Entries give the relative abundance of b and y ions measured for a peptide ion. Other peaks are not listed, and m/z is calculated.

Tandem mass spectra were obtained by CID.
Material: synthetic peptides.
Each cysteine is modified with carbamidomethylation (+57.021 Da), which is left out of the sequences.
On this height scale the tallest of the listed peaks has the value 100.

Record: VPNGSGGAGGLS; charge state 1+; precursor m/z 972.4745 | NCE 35
518.257 3% (y7)
605.289 3% (y8)
640.305 13% (b8)
697.326 10% (b9)
754.348 13% (b10)
867.432 100% (b11)

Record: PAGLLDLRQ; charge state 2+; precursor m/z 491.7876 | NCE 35
147.076 7% (y1)
169.097 14% (b2)
226.119 24% (b3)
303.178 10% (y2)
339.203 39% (b4)
379.232 2% (y6++)
407.743 2% (y7++)
416.262 100% (y3)
418.753 37% (b8++)
443.261 5% (y8++)
452.287 28% (b5)
531.289 59% (y4)
567.314 60% (b6)
644.373 94% (y5)
680.398 4% (b7)
757.457 11% (y6)
814.478 81% (y7)
836.499 34% (b8)
885.515 21% (y8)

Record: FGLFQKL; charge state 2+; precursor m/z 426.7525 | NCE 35
132.102 10% (y1)
205.097 45% (b2)
260.197 20% (y2)
318.181 32% (b3)
324.708 18% (y5++)
353.218 9% (y6++)
361.205 6% (b6++)
388.255 22% (y3)
465.250 8% (b4)
535.324 100% (y4)
593.308 18% (b5)
648.408 56% (y5)
705.429 41% (y6)
721.403 24% (b6)

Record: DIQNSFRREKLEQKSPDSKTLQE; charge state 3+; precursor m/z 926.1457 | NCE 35
389.203 1% (y3)
410.706 2% (y7++)
490.251 1% (y4)
509.265 2% (b8++)
558.252 3% (b5)
573.786 4% (b9++)
618.346 2% (y5)
637.834 5% (b10++)
694.376 3% (b11++)
695.346 1% (y12++)
705.378 23% (y6)
751.888 5% (y13++)
758.897 28% (b12++)
815.936 2% (y14++)
820.405 7% (y7)
822.926 15% (b13++)
861.421 6% (b7)
880.457 3% (y15++)
886.974 35% (b14++)
917.457 10% (y8)
930.490 2% (b15++)
979.016 5% (b16++)
1004.490 6% (y9)
1017.522 2% (b8)
1036.558 100% (y17++)
1080.046 6% (b18++)
1132.584 2% (y10)
1144.093 39% (b19++)
1146.565 4% (b9)
1153.609 2% (y19++)
1194.617 11% (b20++)
1210.630 2% (y20++)
1251.159 23% (b21++)
1260.643 2% (y11)